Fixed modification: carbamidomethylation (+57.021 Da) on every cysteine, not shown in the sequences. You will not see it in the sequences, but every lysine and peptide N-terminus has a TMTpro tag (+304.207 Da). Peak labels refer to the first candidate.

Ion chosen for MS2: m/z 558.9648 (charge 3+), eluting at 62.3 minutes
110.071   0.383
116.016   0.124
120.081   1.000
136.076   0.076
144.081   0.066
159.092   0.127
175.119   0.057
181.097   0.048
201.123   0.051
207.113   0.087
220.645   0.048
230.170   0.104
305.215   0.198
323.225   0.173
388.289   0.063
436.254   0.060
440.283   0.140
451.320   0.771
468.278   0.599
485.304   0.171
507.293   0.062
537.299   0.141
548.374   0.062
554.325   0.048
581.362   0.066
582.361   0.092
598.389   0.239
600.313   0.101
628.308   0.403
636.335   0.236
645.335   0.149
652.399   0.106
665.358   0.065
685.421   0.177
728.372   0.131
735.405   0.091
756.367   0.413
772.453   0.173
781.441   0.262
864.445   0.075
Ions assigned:
  451.320 y1
  598.389 y2
  685.421 y3
  772.453 y4
  468.278 b1
  628.308 b2
  756.367 b3
  581.362 y2-NH3
  440.283 a1
  600.313 a2
  728.372 a3
  120.081 immonium F
  136.076 immonium Y
  305.215 cleaved tag
Ranking:
- YCQFSSFK (confidence 99%)
Error: -0.4 ppm | Bonds covered: 7 of 7 | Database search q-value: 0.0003 | Neutral mass: 1673.873 Da

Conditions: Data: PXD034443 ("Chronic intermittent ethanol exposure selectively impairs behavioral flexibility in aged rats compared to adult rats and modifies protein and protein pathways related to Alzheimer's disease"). This one is from Rattus norvegicus. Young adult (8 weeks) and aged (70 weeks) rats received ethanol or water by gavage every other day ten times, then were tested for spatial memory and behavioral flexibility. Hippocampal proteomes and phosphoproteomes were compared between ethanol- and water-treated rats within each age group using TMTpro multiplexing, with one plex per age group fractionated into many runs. Conditions of this sample: material: hippocampus; time: young adult (8 weeks old at start); tmt mix: ethanol gavage and water gavage rats; fraction: 15. enzyme=trypsin. For these measurements the instrument was Q Exactive HF.